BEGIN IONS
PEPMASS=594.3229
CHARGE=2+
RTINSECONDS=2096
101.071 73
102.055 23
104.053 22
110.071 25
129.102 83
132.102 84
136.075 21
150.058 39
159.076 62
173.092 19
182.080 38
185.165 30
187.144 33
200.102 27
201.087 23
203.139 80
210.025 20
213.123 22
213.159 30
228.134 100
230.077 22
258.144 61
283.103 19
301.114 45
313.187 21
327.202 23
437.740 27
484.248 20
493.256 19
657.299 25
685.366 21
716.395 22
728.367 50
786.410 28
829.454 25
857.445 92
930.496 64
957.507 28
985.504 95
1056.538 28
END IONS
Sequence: TGVAARETAQAL
Estimated probability: 99%
Close rivals: nothing close
Elemental formula: C49H86N16O18
Precursor mass error: +0.5 ppm
Intensity explained: 61%
Bonds covered: 7 of 11
Species: Homo sapiens
Order taken from the database: T1-G2, A4-E7
Fragment annotation: y1 = 132.102; y2 = 203.139; y9 = 930.496; b2 = 159.076; b3 = 258.144; b7 = 685.366; b8 = 786.410; b9 = 857.445; b10 = 985.504; b10++ = 493.256; b11 = 1056.538; y3-H2O = 313.187; b10-H2O++ = 484.248; a9 = 829.454; a10 = 957.507; internal TA = 173.092; internal AQ = 200.102; internal GVA = 228.134; imm Q = 101.071; imm E = 102.055

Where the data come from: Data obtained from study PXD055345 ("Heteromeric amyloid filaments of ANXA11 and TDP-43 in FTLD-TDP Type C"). Sample source (organism): Homo sapiens. Experimental condition: material: prefrontal cortex, sarkosyl-insoluble filament extract; clinical group: FTLD-TDP type C; extract: sarkosyl-insoluble, chymotrypsin digest; fraction: 1. Digestion was done with chymotrypsin. The measurements used Q Exactive Plus as the mass spectrometer and HCD for fragmentation.